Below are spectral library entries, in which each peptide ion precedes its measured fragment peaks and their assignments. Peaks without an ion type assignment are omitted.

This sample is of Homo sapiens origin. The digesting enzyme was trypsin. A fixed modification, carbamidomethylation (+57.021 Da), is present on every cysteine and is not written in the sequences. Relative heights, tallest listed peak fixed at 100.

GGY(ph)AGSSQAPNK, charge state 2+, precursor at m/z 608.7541
picco 859.424 int. 43.4 "y9"
picco 859.298 int. 7.5 "b9"
picco 841.285 int. 26.7 "b9-H2O"
picco 788.391 int. 100.0 "y8"
picco 731.376 int. 17.3 "y7"
picco 644.335 int. 22.0 "y6"
picco 599.751 int. 15.9 "prec-H2O²⁺"
picco 573.174 int. 25.1 "b6"
picco 486.139 int. 12.6 "b5"
picco 429.242 int. 44.6 "y4"
picco 429.116 int. 46.2 "b4"
picco 358.205 int. 39.4 "y3"
picco 358.079 int. 59.6 "b3"
Reliability: very high